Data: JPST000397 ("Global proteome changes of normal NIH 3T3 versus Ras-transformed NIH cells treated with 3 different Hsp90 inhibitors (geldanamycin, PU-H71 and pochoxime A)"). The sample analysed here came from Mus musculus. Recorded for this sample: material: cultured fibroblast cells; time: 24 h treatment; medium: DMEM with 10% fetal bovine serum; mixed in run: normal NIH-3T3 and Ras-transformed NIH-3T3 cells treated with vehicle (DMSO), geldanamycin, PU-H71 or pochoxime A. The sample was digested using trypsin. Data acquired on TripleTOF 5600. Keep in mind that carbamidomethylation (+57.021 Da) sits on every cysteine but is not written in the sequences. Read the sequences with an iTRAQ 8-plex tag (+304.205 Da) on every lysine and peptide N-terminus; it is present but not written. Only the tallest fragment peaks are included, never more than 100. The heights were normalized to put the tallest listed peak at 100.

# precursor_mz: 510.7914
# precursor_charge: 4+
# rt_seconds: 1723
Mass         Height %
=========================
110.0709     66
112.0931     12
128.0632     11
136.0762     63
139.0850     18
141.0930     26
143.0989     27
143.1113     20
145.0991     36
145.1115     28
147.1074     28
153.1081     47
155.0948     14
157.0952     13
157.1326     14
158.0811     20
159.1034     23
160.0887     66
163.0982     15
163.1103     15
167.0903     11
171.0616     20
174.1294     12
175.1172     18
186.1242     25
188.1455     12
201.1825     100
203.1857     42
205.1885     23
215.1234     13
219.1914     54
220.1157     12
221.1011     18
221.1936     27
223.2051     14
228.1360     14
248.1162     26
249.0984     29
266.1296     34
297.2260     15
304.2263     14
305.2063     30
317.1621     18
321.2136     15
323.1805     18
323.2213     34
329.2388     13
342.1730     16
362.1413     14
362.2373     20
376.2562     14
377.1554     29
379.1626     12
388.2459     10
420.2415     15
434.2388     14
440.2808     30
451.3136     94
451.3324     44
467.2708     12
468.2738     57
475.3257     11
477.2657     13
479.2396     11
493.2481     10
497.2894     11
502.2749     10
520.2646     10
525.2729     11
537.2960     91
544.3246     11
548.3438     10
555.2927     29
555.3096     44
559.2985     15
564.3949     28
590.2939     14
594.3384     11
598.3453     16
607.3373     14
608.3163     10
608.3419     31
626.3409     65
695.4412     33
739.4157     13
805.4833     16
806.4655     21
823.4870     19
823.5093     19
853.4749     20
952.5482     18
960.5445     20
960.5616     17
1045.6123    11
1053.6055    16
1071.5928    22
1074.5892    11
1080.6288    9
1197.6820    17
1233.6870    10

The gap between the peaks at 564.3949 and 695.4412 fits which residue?
With a residue mass of 131.0405, methionine (M) matches the gap of 131.0463.

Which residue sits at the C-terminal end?
Lysine, symbol K.

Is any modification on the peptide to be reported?
No modifications to list.

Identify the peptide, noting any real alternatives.
* YSALNVQHQMLK 99%

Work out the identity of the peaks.
451.3136 is y1, 537.2960 is b2-H2O, 110.0709 is H immonium, 626.3409 is b3, 136.0762 is Y immonium, 468.2738 is b1, 555.3096 is b2, 695.4412 is y3, 608.3419 is b3-H2O, 440.2808 is a1, 564.3949 is y2, 1071.5928 is y6-NH3, 806.4655 is y4-NH3, 853.4749 is b5, 823.5093 is y4, 952.5482 is b6, 960.5616 is y5, 805.4833 is y4-H2O, 342.1730 is NVQ internal, 598.3453 is a3, 739.4157 is b4, 594.3384 is y7^2, 493.2481 is VQHQ internal

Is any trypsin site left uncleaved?
There are none.

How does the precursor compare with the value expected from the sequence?
The computed m/z is 510.7935; the error is therefore -4.0 ppm.